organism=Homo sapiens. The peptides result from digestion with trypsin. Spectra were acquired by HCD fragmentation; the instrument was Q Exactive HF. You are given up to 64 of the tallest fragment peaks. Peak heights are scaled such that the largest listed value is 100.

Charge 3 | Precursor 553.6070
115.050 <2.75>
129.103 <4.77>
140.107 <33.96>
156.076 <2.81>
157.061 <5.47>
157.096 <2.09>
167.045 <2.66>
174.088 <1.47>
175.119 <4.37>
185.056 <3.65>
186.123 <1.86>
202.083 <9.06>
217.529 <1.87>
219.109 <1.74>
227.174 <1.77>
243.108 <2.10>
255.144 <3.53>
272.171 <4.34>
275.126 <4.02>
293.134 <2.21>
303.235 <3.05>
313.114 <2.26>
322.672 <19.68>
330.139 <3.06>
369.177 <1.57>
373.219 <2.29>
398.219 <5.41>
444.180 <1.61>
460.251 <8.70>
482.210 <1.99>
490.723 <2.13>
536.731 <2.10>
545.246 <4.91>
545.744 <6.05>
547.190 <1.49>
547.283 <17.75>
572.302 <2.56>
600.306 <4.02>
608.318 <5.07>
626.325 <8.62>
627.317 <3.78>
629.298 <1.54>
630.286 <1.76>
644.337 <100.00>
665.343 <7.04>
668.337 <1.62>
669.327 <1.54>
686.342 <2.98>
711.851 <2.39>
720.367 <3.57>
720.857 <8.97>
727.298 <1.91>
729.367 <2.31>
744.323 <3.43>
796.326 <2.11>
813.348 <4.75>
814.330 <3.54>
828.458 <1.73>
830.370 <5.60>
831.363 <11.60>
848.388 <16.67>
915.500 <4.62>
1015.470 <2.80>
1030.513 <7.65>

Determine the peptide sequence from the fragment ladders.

Taking the precursor at m/z 553.6070 with its charge of 3+, we get a neutral mass of 1657.799 Da.

For the y series, read from the C-terminus and start from water plus a proton (19.018):
y1 175.119: +156.101 = R
y2 272.171: +97.052 = P
y3 373.219: +101.048 = T
y4 460.251: +87.032 = S
y5 547.283: +87.032 = S
y6 644.337: +97.054 = P
y 828.458: +184.121 = a gap that may be A + L/I (this step gives no order)
y 915.500: +87.042 = S
y 1030.513: +115.013 = D
Spacing between the final y ion and MH+: 628.29 = residues left unassigned

The b ions, taken from the N-terminus, build up from a proton (1.007):
b2 202.083: +201.076 = a gap that may be N + S (this step gives no order)
b3 330.139: +128.056 = Q
b4 444.180: +114.041 = N
b6 629.298: +185.118 = a gap that may be G + K (this step gives no order)
b7 744.323: +115.025 = D
b8 831.363: +87.040 = S
b 1015.470: +184.107 = a gap that may be A + L/I (this step gives no order)

These singly charged ions give only part of the sequence: [201.076]QN[185.118]DS[184.107]PSSTPR.

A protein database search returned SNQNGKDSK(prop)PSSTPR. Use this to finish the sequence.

201.076: SN, 201.075 by calculation
185.118: GK, 185.116 by calculation
184.107: K(prop), 184.121 by calculation
Peptide mass: 1657.802 Da (calculated).

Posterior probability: 0.90
Peak assignments:
| m/z | ion |
|---|---|
| 175.119 | y1 |
| 272.171 | y2 |
| 373.219 | y3 |
| 460.251 | y4 |
| 547.283 | y5 |
| 644.337 | y6 |
| 322.672 | y6(2+) |
| 828.458 | y7 |
| 915.500 | y8 |
| 1030.513 | y9 |
| 608.318 | y11(2+) |
| 665.343 | y12(2+) |
| 729.367 | y13(2+) |
| 202.083 | b2 |
| 330.139 | b3 |
| 444.180 | b4 |
| 629.298 | b6 |
| 744.323 | b7 |
| 831.363 | b8 |
| 1015.470 | b9 |
| 255.144 | y2-17 |
| 626.325 | y6-18 |
| 627.317 | y6-17 |
| 720.367 | y13-18(2+) |
| 720.857 | y13-17(2+) |
| 185.056 | b2-17 |
| 313.114 | b3-17 |
| 727.298 | b7-17 |
| 813.348 | b8-18 |
| 814.330 | b8-17 |
| 174.088 | a2 |
| 186.123 | int. GK |
| 243.108 | int. NQ |